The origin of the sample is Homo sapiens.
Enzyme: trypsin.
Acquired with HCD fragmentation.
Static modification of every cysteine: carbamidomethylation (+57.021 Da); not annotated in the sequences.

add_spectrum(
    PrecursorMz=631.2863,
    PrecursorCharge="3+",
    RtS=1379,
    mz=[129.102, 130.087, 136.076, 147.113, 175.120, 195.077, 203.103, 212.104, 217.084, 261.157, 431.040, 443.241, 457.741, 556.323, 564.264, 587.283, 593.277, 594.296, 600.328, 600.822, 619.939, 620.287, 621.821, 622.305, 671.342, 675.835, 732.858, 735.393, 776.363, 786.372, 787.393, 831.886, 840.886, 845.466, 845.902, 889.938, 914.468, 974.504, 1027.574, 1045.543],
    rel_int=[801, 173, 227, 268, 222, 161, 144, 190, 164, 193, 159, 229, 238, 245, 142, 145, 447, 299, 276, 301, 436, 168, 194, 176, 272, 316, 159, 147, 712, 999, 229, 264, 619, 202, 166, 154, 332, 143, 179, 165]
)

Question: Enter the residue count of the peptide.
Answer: It contains 16 residues.

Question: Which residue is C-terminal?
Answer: That is arginine (R).

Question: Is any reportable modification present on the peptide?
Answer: Yes: deamidation on N10.

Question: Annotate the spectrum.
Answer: 136.076: immonium Y, 175.120: y1, 195.077: b2-NH3, 212.104: b2, 217.084: int ES, 443.241: y4, 457.741: y8++, 556.323: y5, 593.277: y15+++, 594.296: y10++, 671.342: y6, 675.835: y11++, 732.858: y12++, 776.363: y13++, 786.372: y7, 831.886: y14-H2O++, 840.886: y14++, 914.468: y8

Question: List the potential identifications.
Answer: NPESNYCLKN(deam)DLGNPR (90%)